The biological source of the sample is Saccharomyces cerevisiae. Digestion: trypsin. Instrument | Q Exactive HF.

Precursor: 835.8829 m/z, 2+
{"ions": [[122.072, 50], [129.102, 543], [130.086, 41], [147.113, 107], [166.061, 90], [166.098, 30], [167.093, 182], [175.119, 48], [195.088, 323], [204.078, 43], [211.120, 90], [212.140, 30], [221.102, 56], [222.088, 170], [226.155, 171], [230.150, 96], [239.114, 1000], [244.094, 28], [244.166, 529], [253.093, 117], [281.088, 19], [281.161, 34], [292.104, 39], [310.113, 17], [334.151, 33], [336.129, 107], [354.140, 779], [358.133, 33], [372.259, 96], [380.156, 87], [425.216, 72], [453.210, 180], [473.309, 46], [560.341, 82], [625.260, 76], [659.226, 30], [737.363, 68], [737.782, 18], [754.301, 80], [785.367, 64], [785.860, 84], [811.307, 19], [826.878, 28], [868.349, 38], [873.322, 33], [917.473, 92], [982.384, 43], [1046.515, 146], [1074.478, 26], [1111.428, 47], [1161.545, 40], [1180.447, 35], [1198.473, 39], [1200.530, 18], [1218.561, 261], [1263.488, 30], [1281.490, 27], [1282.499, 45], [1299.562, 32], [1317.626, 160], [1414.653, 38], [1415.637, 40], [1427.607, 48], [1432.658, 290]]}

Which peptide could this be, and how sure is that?
* THDVGDEGGNESTKPK [near certain, 99%]

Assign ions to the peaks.
129.10  y1-H2O
130.09  y1-NH3
147.11  y1
211.12  a2
212.14  internal-TK-H2O
221.10  b2-H2O
226.16  y2-H2O
230.15  internal-TK
239.11  b2
244.09  internal-NE
244.17  y2
253.09  internal-HD
336.13  b3-H2O
354.14  b3
372.26  y3
425.22  a4
453.21  b4
473.31  y4
560.34  y5
625.26  b6
754.30  b7
785.37  y15^2
826.88  prec-H2O^2
868.35  b9
917.47  y9
982.38  b10
1046.52  y10
1111.43  b11
1161.55  y11
1180.45  b12-H2O
1198.47  b12
1218.56  y12
1281.49  b13-H2O
1282.50  b13-NH3
1317.63  y13
1414.65  y14-H2O
1415.64  y14-NH3
1427.61  b14
1432.66  y14

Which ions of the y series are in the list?
y1, y2, y3, y4, y5, y9, y10, y11, y12, y13, y14 and y15.